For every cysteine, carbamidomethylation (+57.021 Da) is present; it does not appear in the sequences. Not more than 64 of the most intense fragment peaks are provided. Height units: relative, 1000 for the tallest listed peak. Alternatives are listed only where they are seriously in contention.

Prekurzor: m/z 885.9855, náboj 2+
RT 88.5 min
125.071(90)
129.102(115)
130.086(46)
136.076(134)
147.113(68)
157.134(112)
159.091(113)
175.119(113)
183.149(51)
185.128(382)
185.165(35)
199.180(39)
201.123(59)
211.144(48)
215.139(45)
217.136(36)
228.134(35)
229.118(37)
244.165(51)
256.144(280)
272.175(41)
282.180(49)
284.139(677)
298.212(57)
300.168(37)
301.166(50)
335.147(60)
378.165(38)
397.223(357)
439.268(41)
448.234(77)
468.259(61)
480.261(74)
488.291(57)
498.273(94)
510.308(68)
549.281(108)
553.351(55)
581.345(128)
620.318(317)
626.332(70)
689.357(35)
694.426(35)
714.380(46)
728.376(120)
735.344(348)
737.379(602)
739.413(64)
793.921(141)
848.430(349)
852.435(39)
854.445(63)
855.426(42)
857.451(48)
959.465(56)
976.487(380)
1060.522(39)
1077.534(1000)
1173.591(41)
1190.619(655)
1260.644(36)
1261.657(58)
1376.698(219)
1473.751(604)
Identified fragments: y1 +R at 175.119; y2 +C at 335.147; y3 +L at 448.234; y4 +T at 549.281; y5 +A at 620.318; y6 +D at 735.344; y7 +L at 848.430; y8 +Q at 976.487; y9 +T at 1077.534; y10 +L at 1190.619; y11 +W at 1376.698; y12 +P at 1473.751; y12++ at 737.379; y13++ +L at 793.921; b2 +LA at 185.128; b3 +L at 298.212; b5 +PW at 581.345; b6 +L at 694.426; y8-NH3 at 959.465; y10-NH3 at 1173.591; y12-H2O++ at 728.376; a2 at 157.134; a5 at 553.351; internal LP-CO at 183.149; internal LD-CO at 201.123; internal LP at 211.144; internal LT at 215.139; internal LD at 229.118; internal PW-CO at 256.144; internal WL-CO at 272.175; internal ALP at 282.180; internal PW at 284.139; internal WL at 300.168; internal LPW at 397.223; internal ALPW at 468.259; internal PWLT at 498.273; internal LPWL at 510.308; internal PWLTQ at 626.332; internal PWLTQL at 739.413; W immonium at 159.091
Sequence: LALPWLTQLDATLCR
Estimated confidence: 0.99
Mods: only the fixed ones | Backbone bonds with an ion: 13 of 14 | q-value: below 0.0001 | Protein: Dynein axonemal assembly factor 1 homolog (100117790, A0A7M7H1I1) | Species: Nasonia vitripennis | Observed mass: 1769.956 Da

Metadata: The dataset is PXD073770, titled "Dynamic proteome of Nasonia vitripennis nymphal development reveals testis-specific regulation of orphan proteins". The sample analysed here came from Nasonia vitripennis. Protease: trypsin. Recorded on Q Exactive HF.